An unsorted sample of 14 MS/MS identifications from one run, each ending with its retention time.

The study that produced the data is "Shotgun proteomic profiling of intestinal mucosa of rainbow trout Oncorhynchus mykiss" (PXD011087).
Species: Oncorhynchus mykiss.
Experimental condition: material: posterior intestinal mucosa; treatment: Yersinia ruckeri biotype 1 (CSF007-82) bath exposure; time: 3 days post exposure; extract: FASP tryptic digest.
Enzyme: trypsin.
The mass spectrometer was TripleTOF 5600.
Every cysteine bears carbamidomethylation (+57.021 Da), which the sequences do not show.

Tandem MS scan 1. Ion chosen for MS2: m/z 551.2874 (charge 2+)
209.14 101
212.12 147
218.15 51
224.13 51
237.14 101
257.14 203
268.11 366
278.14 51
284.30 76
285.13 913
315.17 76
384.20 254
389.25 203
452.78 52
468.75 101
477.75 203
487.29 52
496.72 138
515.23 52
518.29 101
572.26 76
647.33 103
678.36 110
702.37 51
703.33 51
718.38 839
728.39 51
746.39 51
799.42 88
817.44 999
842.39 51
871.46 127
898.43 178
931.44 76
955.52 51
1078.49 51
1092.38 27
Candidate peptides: {"FHVAEEGKGK": "99%"}
Interpreted peaks: int HV-CO = 209.14, int HV = 237.14, a2 = 257.14, b2 = 285.13, y6-H2O²⁺ = 315.17, b3 = 384.20, y4 = 389.25, y9-H2O²⁺ = 468.75, y9²⁺ = 477.75, y5 = 518.29, y6 = 647.33, y7 = 718.38, y8-H2O = 799.42, y8 = 817.44, b8 = 898.43
tR = 15.3 min

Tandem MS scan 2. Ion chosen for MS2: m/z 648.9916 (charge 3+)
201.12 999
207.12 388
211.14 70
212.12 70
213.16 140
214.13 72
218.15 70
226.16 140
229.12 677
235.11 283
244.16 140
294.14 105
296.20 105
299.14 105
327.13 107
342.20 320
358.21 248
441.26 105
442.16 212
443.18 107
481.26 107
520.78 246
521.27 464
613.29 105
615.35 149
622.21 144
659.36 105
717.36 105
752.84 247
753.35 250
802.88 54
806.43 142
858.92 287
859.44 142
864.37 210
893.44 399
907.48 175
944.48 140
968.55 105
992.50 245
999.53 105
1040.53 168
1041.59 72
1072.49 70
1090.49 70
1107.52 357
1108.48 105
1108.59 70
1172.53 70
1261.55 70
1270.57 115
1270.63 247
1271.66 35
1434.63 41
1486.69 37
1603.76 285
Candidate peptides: {"DLLVAYYDVDYEKNPK": "99%"}
Interpreted peaks: a2 = 201.12, b2 = 229.12, y2 = 244.16, int YY = 327.13, b3 = 342.20, y3 = 358.21, b4 = 441.26, int YYD = 442.16, y5 = 615.35, y14²⁺ = 858.92, y7 = 893.44, y8 = 992.50, y9-NH3 = 1090.49, y9 = 1107.52, y12-H2O = 1486.69, y13 = 1603.76
tR = 61.7 min

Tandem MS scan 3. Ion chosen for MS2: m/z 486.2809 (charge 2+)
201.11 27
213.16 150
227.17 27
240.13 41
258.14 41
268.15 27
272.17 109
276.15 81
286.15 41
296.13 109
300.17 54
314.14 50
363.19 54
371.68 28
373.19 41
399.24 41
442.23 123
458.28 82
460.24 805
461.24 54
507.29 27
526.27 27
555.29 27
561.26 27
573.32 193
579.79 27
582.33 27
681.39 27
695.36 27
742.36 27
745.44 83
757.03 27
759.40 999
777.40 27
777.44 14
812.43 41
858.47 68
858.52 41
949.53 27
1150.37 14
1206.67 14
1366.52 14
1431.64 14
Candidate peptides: {"LVWIPSEK": "99%"}
Interpreted peaks: b2 = 213.16, y2 = 276.15, y3 = 363.19, b3 = 399.24, y4-H2O = 442.23, y4 = 460.24, y5 = 573.32, y6-NH3 = 742.36, y6 = 759.40, y7 = 858.47
tR = 53.8 min

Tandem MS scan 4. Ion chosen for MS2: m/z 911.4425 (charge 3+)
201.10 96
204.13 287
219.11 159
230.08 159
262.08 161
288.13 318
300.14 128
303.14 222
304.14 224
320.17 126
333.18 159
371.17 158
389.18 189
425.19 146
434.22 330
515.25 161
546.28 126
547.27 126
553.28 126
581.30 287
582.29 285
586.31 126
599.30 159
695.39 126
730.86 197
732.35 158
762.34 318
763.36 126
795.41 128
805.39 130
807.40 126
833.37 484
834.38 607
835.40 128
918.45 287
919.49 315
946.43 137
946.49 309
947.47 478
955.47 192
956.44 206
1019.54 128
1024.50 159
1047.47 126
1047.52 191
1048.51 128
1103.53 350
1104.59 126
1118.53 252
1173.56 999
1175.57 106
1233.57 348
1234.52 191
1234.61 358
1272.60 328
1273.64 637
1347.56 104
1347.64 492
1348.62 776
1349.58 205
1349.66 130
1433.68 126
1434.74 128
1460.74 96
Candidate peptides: {"YRPESEAITADNIVAFCTLFTEGK": "99%"}
Interpreted peaks: y2 = 204.13, b2-NH3 = 303.14, b2 = 320.17, y3 = 333.18, y4 = 434.22, b9-H2O²⁺ = 515.25, y5 = 581.30, b13²⁺ = 730.86, b6 = 762.34, y7 = 795.41, a7 = 805.39, b15-NH3²⁺ = 807.40, b7 = 833.37, y8 = 955.47, b9 = 1047.52, b10 = 1118.53, y10 = 1173.56, b11 = 1233.57, b12 = 1347.64
tR = 73.9 min

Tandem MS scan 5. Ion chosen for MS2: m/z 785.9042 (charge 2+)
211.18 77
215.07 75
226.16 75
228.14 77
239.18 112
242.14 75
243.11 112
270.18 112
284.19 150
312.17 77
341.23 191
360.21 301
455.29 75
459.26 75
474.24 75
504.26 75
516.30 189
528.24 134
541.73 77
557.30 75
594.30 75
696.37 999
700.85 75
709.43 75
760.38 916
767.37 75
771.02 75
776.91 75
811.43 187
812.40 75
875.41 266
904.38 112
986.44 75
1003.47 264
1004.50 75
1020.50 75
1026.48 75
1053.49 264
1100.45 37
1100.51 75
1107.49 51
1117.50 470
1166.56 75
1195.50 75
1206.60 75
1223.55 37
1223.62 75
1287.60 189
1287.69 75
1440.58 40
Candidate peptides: {"VAIGINQDPM(+15.99)GVQGR": "98%"}
Interpreted peaks: int NQ = 243.11, b3 = 284.19, y4 = 459.26, y5 = 516.30, y13²⁺ = 700.85, y7 = 760.38, prec-H2O²⁺ = 776.91, b8 = 811.43, y8 = 875.41, y9-NH3 = 986.44, y9 = 1003.47, y10 = 1117.50, y12 = 1287.60
tR = 40.5 min

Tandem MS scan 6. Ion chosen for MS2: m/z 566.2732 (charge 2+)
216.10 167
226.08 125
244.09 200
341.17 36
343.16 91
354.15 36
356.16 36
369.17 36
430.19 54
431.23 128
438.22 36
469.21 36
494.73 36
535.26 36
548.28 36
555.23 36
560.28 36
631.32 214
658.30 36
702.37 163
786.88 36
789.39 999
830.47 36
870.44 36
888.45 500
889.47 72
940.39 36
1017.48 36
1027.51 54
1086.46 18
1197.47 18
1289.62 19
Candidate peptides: {"NEVSAAEQQR": "99%"}
Interpreted peaks: a2 = 216.10, b2 = 244.09, b3 = 343.16, b4 = 430.19, y3 = 431.23, b6-NH3 = 555.23, y4 = 560.28, y5 = 631.32, y6 = 702.37, y7 = 789.39, y8-H2O = 870.44, y8 = 888.45, b9-NH3 = 940.39, y9 = 1017.48
tR = 19.4 min

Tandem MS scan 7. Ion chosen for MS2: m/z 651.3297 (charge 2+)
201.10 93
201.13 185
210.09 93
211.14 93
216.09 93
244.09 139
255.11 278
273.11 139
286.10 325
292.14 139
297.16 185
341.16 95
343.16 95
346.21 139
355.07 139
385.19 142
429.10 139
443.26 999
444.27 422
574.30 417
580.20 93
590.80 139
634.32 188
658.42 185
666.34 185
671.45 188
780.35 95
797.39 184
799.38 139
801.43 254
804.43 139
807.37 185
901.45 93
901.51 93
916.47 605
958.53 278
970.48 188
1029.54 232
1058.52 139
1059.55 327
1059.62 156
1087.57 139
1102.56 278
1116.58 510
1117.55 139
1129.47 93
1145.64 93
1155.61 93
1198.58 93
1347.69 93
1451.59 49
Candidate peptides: {"GQSIDNIMPAQK": "99%"}
Interpreted peaks: b3-H2O = 255.11, b3 = 273.11, int PAQ = 297.16, int IDN = 343.16, y3 = 346.21, y4 = 443.26, y5 = 574.30, y7 = 801.43, y8 = 916.47, y9 = 1029.54, y10 = 1116.58
tR = 40.9 min

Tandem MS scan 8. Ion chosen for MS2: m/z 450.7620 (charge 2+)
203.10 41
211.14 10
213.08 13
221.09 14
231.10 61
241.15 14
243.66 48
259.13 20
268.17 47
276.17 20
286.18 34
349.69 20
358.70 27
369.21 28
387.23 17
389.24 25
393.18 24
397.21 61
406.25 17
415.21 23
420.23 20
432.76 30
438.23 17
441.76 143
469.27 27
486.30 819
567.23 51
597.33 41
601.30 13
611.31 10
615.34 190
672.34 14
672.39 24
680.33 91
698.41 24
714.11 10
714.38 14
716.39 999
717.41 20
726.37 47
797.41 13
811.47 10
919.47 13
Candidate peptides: {"ALTEPLTR": "99%"}
Interpreted peaks: int TE-CO = 203.10, int TE = 231.10, y4²⁺ = 243.66, b3-H2O = 268.17, y2 = 276.17, b3 = 286.18, y6-H2O²⁺ = 349.69, y6²⁺ = 358.70, y3 = 389.24, b4-H2O = 397.21, b4 = 415.21, prec-H2O²⁺ = 441.76, y4-NH3 = 469.27, y4 = 486.30, y5-H2O = 597.33, y5 = 615.34, y6 = 716.39, y7-H2O = 811.47
tR = 33.5 min

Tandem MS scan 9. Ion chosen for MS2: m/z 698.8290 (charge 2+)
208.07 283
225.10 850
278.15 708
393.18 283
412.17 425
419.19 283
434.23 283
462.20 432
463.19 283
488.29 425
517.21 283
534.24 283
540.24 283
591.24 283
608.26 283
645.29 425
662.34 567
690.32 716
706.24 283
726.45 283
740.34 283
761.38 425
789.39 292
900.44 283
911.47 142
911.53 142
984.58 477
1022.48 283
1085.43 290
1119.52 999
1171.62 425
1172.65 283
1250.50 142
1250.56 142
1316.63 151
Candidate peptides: {"RFDDGVVQSDMK": "99%"}
Interpreted peaks: y2 = 278.15, y3 = 393.18, y4-H2O = 462.20, y4-NH3 = 463.19, b4-NH3 = 517.21, b4 = 534.24, b5 = 591.24, y5 = 608.26, b6 = 690.32, b7 = 789.39, b8-NH3 = 900.44, b10 = 1119.52, b11 = 1250.56
tR = 35.8 min

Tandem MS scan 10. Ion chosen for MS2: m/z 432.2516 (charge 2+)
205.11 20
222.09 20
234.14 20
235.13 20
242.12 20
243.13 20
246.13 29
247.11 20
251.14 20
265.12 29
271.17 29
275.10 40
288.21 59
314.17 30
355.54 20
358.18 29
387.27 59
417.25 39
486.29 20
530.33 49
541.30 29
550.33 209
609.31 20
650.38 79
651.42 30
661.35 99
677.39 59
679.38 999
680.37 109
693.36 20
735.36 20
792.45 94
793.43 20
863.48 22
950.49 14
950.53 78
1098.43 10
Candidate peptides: {"AIEYVIR": "99%"}
Interpreted peaks: int IE = 243.13, y2 = 288.21, b3 = 314.17, y3 = 387.27, y4 = 550.33, y5-H2O = 661.35, y5 = 679.38, y6 = 792.45
tR = 43.1 min

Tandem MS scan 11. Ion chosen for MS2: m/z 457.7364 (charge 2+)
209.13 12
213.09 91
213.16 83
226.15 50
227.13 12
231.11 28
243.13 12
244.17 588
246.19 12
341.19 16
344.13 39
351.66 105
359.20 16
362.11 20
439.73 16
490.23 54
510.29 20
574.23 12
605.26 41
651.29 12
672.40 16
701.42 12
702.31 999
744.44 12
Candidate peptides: {"LVPDMDPK": "99%"}
Interpreted peaks: int PD = 213.09, b2 = 213.16, y2-H2O = 226.15, y2 = 244.17, int PDM = 344.13, y6²⁺ = 351.66, y3 = 359.20, y4 = 490.23, y5 = 605.26, y6 = 702.31
tR = 34.9 min

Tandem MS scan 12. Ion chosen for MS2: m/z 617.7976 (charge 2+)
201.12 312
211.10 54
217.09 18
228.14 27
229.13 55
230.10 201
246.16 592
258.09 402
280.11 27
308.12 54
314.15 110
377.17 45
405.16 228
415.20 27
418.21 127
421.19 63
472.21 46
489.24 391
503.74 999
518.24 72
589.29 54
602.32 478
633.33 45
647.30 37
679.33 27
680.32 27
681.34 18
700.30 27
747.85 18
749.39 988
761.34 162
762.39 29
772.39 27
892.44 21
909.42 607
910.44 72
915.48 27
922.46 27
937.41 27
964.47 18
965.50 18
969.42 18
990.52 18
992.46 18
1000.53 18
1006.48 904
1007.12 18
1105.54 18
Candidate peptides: {"EVPCFIAGDAR": "99%"}
Interpreted peaks: a2 = 201.12, b2-H2O = 211.10, y2-H2O = 228.14, y2-NH3 = 229.13, int PC-CO = 230.10, y2 = 246.16, int PC = 258.09, int PCF = 405.16, int CFI = 421.19, y5-NH3 = 472.21, y5 = 489.24, y9²⁺ = 503.74, int PCFI = 518.24, y6 = 602.32, y7 = 749.39, y8 = 909.42, y9 = 1006.48, y10 = 1105.54
tR = 48.3 min

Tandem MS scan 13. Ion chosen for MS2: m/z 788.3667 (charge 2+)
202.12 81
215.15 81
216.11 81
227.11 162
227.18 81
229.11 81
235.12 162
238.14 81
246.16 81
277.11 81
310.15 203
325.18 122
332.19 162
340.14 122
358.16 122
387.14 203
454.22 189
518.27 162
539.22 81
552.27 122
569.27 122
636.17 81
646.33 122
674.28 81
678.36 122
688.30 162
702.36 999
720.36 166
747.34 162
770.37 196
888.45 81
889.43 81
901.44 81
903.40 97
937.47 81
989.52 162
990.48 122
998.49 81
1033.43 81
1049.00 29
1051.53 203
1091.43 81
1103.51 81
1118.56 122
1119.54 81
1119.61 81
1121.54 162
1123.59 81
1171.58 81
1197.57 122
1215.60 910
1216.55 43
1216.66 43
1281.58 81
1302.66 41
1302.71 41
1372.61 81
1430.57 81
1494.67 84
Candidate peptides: {"SLCPETWPSWQGK": "99%"}
Interpreted peaks: y3 = 332.19, y4 = 518.27, b6 = 688.30, y6 = 702.36, y7 = 888.45, y9 = 1118.56, y10-H2O = 1197.57, y10 = 1215.60, b11 = 1372.61
tR = 60.2 min

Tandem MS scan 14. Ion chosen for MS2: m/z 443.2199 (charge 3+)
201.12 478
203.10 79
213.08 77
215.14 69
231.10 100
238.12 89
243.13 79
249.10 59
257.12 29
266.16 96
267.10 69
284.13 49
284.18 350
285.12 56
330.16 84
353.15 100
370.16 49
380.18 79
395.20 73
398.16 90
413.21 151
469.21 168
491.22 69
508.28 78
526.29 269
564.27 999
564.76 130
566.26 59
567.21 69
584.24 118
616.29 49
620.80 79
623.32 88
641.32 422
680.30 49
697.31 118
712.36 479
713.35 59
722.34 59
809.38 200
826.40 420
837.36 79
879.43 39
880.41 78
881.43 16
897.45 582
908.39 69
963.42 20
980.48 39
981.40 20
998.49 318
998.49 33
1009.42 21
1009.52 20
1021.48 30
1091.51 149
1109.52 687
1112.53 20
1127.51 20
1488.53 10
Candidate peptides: {"SLETANADLEHK": "99%"}
Interpreted peaks: b2 = 201.12, int ET-CO = 203.10, int LE-CO = 215.14, int ET = 231.10, int LE = 243.13, y2-H2O = 266.16, y2 = 284.18, b3 = 330.16, y3-H2O = 395.20, y3 = 413.21, y4-H2O = 508.28, y4 = 526.29, y10²⁺ = 564.27, b6 = 616.29, y11²⁺ = 620.80, y5-H2O = 623.32, y5 = 641.32, y6 = 712.36, y7-NH3 = 809.38, y7 = 826.40, y8-H2O = 879.43, y8-NH3 = 880.41, y8 = 897.45, y9-H2O = 980.48, y9 = 998.49, y10-H2O = 1109.52
tR = 28.4 min